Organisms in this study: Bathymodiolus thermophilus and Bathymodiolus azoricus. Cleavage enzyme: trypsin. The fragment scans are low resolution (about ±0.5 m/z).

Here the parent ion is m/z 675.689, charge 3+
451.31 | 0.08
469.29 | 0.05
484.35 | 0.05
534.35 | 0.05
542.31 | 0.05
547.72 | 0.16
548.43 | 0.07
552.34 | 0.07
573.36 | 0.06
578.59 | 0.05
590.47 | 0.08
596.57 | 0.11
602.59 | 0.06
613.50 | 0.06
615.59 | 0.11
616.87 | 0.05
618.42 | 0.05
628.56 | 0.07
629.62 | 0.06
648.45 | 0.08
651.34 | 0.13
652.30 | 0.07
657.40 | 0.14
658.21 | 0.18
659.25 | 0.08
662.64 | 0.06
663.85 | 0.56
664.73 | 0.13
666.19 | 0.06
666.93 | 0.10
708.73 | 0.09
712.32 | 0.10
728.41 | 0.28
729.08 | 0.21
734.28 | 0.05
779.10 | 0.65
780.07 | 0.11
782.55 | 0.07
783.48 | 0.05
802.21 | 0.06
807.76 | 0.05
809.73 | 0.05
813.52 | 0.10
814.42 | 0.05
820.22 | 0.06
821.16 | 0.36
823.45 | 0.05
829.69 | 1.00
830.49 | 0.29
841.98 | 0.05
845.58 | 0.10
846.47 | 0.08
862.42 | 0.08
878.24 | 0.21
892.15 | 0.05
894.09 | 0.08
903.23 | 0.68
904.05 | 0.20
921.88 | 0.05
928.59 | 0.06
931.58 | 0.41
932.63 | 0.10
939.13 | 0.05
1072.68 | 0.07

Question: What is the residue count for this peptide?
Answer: Peptide length = 18 residues.

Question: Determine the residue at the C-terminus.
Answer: Lysine [K].

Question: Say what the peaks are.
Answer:
- y(4), 484.35
- y(6), 712.32
- y(7), 813.52
- y(11)^2, 628.56
- y(13)^2, 728.41
- y(14)^2, 779.10
- y(15)^2, 829.69
- y(16)^2, 903.23
- y(17)^2, 931.58
- b(4), 469.29
- b(12)^2, 657.40
- b(5)-18, 552.34
- b(6)-18, 651.34
- b(12)-18^2, 648.45
- b(16)-18^2, 862.42
- b(6)-18 M+1, 652.30
- y(7) M+1, 814.42

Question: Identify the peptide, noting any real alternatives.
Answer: YGFTTVTTDLLTVEISHK
Match probability: 99%